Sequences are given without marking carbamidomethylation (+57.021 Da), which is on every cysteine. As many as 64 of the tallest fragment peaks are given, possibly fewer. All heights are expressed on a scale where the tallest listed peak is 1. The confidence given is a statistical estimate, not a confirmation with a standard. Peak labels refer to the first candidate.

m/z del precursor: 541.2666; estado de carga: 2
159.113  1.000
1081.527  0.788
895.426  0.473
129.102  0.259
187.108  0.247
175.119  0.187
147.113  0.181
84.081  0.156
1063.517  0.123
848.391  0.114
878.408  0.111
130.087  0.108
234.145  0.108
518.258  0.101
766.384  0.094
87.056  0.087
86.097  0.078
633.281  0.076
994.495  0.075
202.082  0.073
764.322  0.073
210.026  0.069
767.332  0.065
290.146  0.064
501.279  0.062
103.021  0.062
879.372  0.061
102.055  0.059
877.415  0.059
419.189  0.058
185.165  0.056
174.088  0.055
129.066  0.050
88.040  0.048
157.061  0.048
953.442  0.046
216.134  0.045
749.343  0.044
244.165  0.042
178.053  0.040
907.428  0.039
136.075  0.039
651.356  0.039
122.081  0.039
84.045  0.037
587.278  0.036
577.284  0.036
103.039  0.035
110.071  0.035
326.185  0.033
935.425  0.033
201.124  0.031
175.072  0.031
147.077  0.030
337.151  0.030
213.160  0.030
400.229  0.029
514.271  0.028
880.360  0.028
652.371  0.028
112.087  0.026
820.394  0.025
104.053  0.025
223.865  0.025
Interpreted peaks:
159.113  a2
1081.527  precursor
895.426  y7
129.102  y1-H2O
187.108  b2
147.113  y1
84.081  imm. K-NH3
848.391  b7
878.408  y7-NH3
130.087  y1-NH3
234.145  y2
766.384  y6
87.056  imm. N
994.495  y8
202.082  int(NS)
102.055  imm. E
877.415  y7-H2O
174.088  int(NS-CO)
88.040  imm. D
216.134  y2-H2O
907.428  a8
651.356  y5
84.045  imm. E-H2O
587.278  b5
326.185  y5 2+
935.425  b8
112.087  imm. R-NH3
820.394  a7
Top candidate: SVEDRFNSK [high, 99%]
Share of listed intensity explained: 70%
Cleavages seen: 7 of 8
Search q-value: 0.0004
Observed mass: 1080.519 Da
Residues whose order the peaks leave open: F6-N7

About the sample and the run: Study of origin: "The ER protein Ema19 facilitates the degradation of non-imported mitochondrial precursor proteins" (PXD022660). Species listed for the study: Chlamydomonas reinhardtii and Saccharomyces cerevisiae. Recorded for this sample: material: cell lysate; medium: full medium with 2% glucose; extract: GFP-Trap co-immunoprecipitation, on-bead tryptic digest. The peptides come from proteins digested with trypsin. Analysis was carried out on Q Exactive HF. Fragment m/z values are singly charged equivalents where a charge could be assigned, and as recorded otherwise.